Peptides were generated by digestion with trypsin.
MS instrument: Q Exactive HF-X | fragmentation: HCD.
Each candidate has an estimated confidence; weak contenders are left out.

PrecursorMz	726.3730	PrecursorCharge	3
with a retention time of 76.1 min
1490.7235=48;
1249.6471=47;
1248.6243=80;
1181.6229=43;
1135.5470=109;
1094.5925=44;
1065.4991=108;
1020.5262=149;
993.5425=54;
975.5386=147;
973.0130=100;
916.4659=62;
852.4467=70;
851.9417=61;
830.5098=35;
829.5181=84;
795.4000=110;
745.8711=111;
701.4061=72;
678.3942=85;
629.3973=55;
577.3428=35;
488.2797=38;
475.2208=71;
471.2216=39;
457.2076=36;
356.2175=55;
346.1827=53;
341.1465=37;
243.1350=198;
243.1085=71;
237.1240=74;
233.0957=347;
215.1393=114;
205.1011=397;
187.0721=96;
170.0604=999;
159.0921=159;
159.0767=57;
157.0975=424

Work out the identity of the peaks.
| m/z | ion |
|---|---|
| 701.41 | y6 |
| 1020.53 | y9 |
| 1135.55 | y10 |
| 1248.62 | y11 |
| 1490.72 | y13 |
| 745.87 | y13 2+ |
| 795.40 | y14 2+ |
| 851.94 | y15 2+ |
| 916.47 | y16 2+ |
| 973.01 | y17 2+ |
| 233.10 | b2 |
| 346.18 | b3 |
| 475.22 | b4 |
| 457.21 | b4-H2O |
| 205.10 | a2 |
| 356.22 | int LEI |
| 471.22 | int NQLD |
| 852.45 | y15 2+ isotope |

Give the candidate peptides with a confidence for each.
TMLEIVNQLDGFDNRGNIK [99%]

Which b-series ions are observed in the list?
b2, b3 and b4.

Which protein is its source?
26S protease regulatory subunit 7, putative (PF3D7_1311500, Q8IEK3), residues 285 to 303.

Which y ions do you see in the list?
y6, y9, y10, y11, y13, y14, y15, y16 and y17.